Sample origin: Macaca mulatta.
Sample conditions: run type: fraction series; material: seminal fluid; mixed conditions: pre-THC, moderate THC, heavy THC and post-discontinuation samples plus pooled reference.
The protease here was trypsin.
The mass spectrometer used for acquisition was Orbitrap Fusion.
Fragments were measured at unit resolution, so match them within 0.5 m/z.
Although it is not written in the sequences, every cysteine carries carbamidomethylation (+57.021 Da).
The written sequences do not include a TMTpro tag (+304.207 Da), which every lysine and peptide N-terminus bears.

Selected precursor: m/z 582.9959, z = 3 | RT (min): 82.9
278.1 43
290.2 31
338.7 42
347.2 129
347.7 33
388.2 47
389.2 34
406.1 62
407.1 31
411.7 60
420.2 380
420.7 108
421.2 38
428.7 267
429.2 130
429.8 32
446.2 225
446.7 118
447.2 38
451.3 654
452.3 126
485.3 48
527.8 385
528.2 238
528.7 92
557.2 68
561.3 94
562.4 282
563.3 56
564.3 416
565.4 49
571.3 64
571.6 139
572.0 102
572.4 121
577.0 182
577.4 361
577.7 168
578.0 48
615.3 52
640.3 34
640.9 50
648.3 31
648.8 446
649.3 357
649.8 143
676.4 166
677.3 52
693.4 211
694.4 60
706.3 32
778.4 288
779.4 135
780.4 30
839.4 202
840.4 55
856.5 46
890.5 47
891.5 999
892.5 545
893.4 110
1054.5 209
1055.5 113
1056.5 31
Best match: FYYIYNQK
Match probability: 0.99
Other possibilities: nothing close
Bonds covered: 7 of 7 | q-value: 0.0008 | Precursor neutral mass: 1745.966 Da
Fragment assignments: 290.2 y(2)^2, 347.2 y(3)^2, 428.7 y(4)^2, 446.2 b(4)^2, 451.3 y(1), 485.3 y(5)^2, 527.8 b(5)^2, 561.3 y(2)-H2O, 562.4 y(2)-NH3, 563.3 y(2)-NH3 M+1, 577.4 parent-H2O^3, 615.3 b(2), 648.3 y(7)^2, 649.3 b(7)^2, 676.4 y(3)-NH3, 677.3 y(3)-NH3 M+1, 693.4 y(3), 694.4 y(3) M+1, 778.4 b(3), 779.4 b(3) M+1, 839.4 y(4)-NH3, 840.4 y(4)-NH3 M+1, 856.5 y(4), 891.5 b(4), 892.5 b(4) M+1, 1054.5 b(5), 1055.5 b(5) M+1